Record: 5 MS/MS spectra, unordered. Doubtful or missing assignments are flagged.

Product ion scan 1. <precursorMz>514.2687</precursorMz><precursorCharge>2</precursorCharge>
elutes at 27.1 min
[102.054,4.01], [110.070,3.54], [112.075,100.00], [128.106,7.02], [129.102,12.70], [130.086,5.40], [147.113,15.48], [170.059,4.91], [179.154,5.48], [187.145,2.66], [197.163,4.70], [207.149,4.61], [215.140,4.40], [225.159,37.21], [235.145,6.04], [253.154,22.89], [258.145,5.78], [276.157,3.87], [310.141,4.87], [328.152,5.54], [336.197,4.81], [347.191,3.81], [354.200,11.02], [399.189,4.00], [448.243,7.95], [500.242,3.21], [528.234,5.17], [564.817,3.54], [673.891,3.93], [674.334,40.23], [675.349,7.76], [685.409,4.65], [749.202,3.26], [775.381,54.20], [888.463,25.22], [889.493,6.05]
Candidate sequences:
- [Acetyl]-PITPETAEK, 99%
PTMs: acetylation on the N-terminus; Precursor mass error: -0.5 ppm; Intensity explained: 84%; Backbone bonds with an ion: 7 of 8
Explained peaks:
E immonium 102.054
a1 112.075
y1-H2O 129.102
y1-NH3 130.086
y1 147.113
int IT-CO 187.145
int IT 215.140
a2 225.159
b2-H2O 235.145
b2 253.154
y2-H2O 258.145
y2 276.157
int TPE-H2O 310.141
int TPE 328.152
y3 347.191
b3 354.200
int PETA 399.189
y4 448.243
y6 674.334
y7 775.381
y8 888.463

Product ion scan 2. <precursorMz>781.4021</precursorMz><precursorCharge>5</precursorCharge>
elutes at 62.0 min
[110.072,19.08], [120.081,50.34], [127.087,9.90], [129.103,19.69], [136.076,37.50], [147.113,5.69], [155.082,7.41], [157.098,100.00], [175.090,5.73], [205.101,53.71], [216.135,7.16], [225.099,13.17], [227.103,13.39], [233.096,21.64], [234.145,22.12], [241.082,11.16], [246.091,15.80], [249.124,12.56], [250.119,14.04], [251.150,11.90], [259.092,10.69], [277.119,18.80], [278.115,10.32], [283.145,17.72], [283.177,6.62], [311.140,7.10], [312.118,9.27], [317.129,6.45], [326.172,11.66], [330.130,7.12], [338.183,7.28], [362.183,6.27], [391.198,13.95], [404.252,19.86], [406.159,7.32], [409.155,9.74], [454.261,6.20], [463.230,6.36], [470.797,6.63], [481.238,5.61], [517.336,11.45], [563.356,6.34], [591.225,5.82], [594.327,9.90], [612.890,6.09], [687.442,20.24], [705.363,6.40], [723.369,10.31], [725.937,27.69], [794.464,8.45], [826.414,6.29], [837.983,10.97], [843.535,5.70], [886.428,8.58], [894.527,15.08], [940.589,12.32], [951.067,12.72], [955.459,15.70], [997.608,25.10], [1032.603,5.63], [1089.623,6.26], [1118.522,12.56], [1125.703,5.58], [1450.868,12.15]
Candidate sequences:
- TMETLHLEYFEEAMNYLLSHPEVKGPGVGLLGISK, 99%
PTMs: none; Precursor mass error: +2.7 ppm; Intensity explained: 93%; Backbone bonds with an ion: 21 of 34
Explained peaks:
H immonium 110.072
F immonium 120.081
int GP-CO 127.087
y1-H2O 129.103
Y immonium 136.076
y1 147.113
int GP 155.082
int GV 157.098
a2 205.101
y2-H2O 216.135
int SH 225.099
int PE 227.103
b2 233.096
y2 234.145
int EE-H2O 241.082
int MN 246.091
int FE-CO 249.124
int NY-CO 250.119
int LH 251.150
int EE 259.092
int FE 277.119
int NY 278.115
int YF-CO 283.145
int KGP 283.177
int YF 311.140
int EEA-H2O 312.118
int AMN 317.129
int PEV 326.172
int EEA 330.130
int LSH 338.183
int NYL 391.198
y4 404.252
int FEE 406.159
int MNY 409.155
int HPEV 463.230
y10(2+) 470.797
y5 517.336
y12(2+) 563.356
y13(2+) 612.890
y7 687.442
y15(2+) 725.937
y16(2+) 794.464
b7 826.414
y17(2+) 837.983
y9 843.535
y18(2+) 894.527
y10 940.589
y19(2+) 951.067
b8 955.459
y11 997.608
y20(2+) 1032.603
y21(2+) 1089.623
b9 1118.522
y12 1125.703
y15 1450.868

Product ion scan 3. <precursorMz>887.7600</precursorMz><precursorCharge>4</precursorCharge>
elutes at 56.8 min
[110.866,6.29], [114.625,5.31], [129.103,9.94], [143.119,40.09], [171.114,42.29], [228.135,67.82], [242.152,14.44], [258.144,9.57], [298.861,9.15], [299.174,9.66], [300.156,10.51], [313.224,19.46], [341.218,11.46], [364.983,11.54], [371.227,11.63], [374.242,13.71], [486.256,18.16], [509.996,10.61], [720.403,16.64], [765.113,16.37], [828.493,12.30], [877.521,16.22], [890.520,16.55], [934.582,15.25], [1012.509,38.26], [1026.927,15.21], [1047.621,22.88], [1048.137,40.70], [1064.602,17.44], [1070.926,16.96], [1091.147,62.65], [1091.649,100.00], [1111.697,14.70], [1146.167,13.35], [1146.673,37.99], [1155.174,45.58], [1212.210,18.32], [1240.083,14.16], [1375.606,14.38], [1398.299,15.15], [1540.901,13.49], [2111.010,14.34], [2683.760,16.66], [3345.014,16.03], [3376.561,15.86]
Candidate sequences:
- AVGIQGNLSGDLLQ[Deamidated]SGGLLVVSKGGDKVLLHFVQK, 60%
- AVGIQGNLSGDLLQSGGLLVVSKGGDKVLLHFVQK as its M+1 isotope, 25%
Explained peaks for the first candidate:
y1-H2O 129.103
a2 143.119
b2 171.114
b3 228.135
int IQ 242.152
y2-NH3 258.144
int GIQ 299.174
a4 313.224
b4 341.218
y3 374.242
y16(2+) 877.521
b11 1012.509
y20(2+) 1047.621
y21(2+) 1091.147
y21(2+) M+1 1091.649
y9 1111.697
y23(2+) 1212.210
y27(2+) 1398.299

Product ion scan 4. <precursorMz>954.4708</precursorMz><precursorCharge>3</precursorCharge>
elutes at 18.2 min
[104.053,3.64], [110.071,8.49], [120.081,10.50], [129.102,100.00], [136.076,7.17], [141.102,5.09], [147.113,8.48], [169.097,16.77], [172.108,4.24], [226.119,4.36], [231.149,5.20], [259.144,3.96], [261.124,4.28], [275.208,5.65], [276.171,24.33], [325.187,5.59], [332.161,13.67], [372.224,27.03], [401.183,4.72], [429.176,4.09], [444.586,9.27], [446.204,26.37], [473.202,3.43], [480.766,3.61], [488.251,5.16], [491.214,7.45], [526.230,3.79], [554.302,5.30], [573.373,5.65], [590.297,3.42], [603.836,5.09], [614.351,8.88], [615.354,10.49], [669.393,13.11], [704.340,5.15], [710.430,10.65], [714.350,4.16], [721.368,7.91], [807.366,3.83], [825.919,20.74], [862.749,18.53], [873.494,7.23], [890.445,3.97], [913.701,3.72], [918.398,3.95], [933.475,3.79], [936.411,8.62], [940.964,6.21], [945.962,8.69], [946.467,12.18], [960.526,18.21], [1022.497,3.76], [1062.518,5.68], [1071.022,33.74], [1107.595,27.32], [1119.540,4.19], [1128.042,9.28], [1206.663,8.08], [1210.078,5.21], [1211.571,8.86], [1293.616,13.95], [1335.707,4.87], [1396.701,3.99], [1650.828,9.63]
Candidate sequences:
- FKPAYNPYTEPSMEVFSYHQGLKK, 99%
PTMs: none; Precursor mass error: +0.4 ppm; Intensity explained: 75%; Backbone bonds with an ion: 16 of 23
Explained peaks:
M immonium 104.053
H immonium 110.071
F immonium 120.081
y1-H2O 129.102
Y immonium 136.076
int PA-CO 141.102
y1 147.113
int PA 169.097
b2-NH3 259.144
int PY 261.124
y2 275.208
b2 276.171
int PAY 332.161
int PAYN 446.204
y8(2+) 480.766
int PYTE 491.214
y9(2+) 554.302
y5 573.373
b5-NH3 590.297
y10(2+) 603.836
b6-NH3 704.340
y6 710.430
b6 721.368
y14(2+) 825.919
y22(3+) 862.749
y7 873.494
y15(2+) 890.445
y16(2+) 940.964
y8 960.526
y17(2+) 1022.497
y18-NH3(2+) 1062.518
y18(2+) 1071.022
y9 1107.595
y19-NH3(2+) 1119.540
y19(2+) 1128.042
y10 1206.663
b10 1211.571
y22(2+) 1293.616
y11 1335.707
y14 1650.828

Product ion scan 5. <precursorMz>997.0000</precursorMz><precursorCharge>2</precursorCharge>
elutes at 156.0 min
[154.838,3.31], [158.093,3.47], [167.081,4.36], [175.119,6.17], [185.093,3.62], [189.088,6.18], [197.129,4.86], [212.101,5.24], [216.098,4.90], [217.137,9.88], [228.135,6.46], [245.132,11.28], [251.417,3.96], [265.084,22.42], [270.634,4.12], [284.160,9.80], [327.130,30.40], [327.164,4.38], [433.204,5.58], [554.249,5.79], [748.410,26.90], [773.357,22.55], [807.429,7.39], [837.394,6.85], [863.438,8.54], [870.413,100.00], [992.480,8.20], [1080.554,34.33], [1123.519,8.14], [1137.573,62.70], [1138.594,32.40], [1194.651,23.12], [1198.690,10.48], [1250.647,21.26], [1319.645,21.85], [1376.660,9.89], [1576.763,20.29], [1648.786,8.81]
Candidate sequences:
- TSLNPNDLGPLPPGWEER as its M+1 isotope, 90%
PTMs: none; Intensity explained: 58%; Backbone bonds with an ion: 9 of 17
Explained peaks:
y1-NH3 158.093
y1 175.119
b2 189.088
int NP 212.101
int LN 228.135
b3-H2O 284.160
int PND 327.130
y3 433.204
y6 773.357
y7 870.413
b10-NH3 992.480
y9 1080.554
y10 1137.573
y11 1250.647
y14 1576.763

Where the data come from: The origin of the sample is Homo sapiens. Digestion protease: trypsin. Precursor fragmentation: HCD.